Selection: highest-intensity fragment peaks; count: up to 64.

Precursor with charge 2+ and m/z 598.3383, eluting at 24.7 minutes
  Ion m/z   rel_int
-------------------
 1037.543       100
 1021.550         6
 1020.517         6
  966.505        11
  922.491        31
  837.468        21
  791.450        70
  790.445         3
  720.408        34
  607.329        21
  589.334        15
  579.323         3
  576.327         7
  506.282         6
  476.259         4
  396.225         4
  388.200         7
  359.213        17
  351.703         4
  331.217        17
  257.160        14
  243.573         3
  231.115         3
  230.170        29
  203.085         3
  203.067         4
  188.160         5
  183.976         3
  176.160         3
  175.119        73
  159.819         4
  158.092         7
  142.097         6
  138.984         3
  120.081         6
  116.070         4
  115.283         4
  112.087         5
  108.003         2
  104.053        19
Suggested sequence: (+229.16)-EFTLAMVR (almost certain)
Modified residues: a TMT 6/10/11-plex tag on the N-terminus | Molecular formula: C51[13C]4H91N12[15N]O14S | Calculated monoisotopic mass: 1194.6634 Da | Precursor error: -1.1 ppm | Share of listed intensity explained: 70% | Bond coverage: 7 of 7 | Stretches of unproven order: none
Marked peaks: imm M 104.053, imm R-NH3 112.087, imm F 120.081, y1-NH3 158.092, y1 175.119, internal AM 203.085, intact tag 230.170, internal MV 231.115, y2-NH3 257.160, a1 331.217, b1 359.213, y3-NH3 388.200, y4 476.259, b2 506.282, precursor-H2O²⁺ 589.334, b3 607.329, b4 720.408, b5 791.450, y7 837.468, b6 922.491, b7 1021.550

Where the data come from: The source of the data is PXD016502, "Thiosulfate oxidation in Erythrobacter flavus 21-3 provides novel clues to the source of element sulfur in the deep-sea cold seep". The material is from Qipengyuania flava. Experimental condition: strain: 21-3; genome: CP032228; material: cells; genotype: wild type; medium: 2216E marine broth in artificial seawater. The sample was digested using trypsin. Fragment spectra were generated by HCD and measured on Q Exactive Plus.